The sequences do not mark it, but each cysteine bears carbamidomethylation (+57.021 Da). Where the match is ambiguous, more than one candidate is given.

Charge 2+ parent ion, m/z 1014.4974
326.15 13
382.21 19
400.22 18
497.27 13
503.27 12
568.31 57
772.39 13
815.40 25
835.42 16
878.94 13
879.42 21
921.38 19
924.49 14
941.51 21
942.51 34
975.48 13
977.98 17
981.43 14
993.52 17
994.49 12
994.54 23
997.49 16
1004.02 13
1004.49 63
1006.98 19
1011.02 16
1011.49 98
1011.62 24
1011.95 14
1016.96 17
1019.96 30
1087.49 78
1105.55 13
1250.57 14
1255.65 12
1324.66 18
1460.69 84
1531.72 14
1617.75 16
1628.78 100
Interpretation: VATQPAPLYPDVGQDEAEK [fairly high, 90%]
Molecular formula: C89H138N22O32 | Calculated mass: 2026.9848 Da | Explained intensity: 41% | Precursor neutral mass: 2026.980 Da | Termini: one end was not made by the enzyme
Matched peaks: 1087.49: y10; 1250.57: y11 +Y; 1460.69: y13 +PL; 1531.72: y14 +A; 1628.78: y15 +P; 400.22: b4; 497.27: b5 +P; 568.31: b6 +A; 941.51: b9 +PLY; 382.21: b4-H2O; 924.49: b9-NH3

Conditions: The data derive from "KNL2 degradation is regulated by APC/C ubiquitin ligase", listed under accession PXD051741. Derived from Arabidopsis thaliana. The sample: extract: IgG bead affinity purification, in-gel tryptic digest. Protease: trypsin. MS instrument: maXis.